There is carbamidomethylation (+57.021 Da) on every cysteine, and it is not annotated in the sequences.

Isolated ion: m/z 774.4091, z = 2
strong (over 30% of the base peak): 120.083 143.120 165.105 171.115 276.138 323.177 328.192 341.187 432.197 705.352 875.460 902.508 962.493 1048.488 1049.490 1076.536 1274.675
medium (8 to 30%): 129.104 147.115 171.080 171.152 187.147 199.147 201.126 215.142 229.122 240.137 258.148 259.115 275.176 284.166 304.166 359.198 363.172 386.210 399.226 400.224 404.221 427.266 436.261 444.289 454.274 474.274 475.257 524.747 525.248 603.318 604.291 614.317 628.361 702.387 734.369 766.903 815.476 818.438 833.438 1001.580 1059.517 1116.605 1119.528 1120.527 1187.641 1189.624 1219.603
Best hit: GLSTINSGLTEAEQK (99%)
Molecular formula: C64H110N18O26; Bonds covered: 12 of 14; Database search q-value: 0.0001; Source protein: Membrane transport protein MMPL domain-containing protein (CNY62_04670, A0A291BX12); Observed mass: 1546.804 Da; Stretches of unproven order: G1-L2, T10-E11
Interpreted peaks: 147.115 (y1); 275.176 (y2); 404.221 (y3); 475.257 (y4); 705.352 (y6); 818.438 (y7); 875.460 (y8); 962.493 (y9); 1076.536 (y10); 1189.624 (y11); 171.115 (b2); 258.148 (b3); 359.198 (b4); 129.104 (y1-H2O); 386.210 (y3-H2O); 1059.517 (y10-NH3); 240.137 (b3-H2O); 341.187 (b4-H2O); 454.274 (b5-H2O); 143.120 (a2)

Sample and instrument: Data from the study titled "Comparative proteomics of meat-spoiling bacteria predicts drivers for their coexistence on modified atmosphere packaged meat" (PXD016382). Protease: trypsin. Fragmentation was carried out by HCD, with Q Exactive HF-X as the instrument.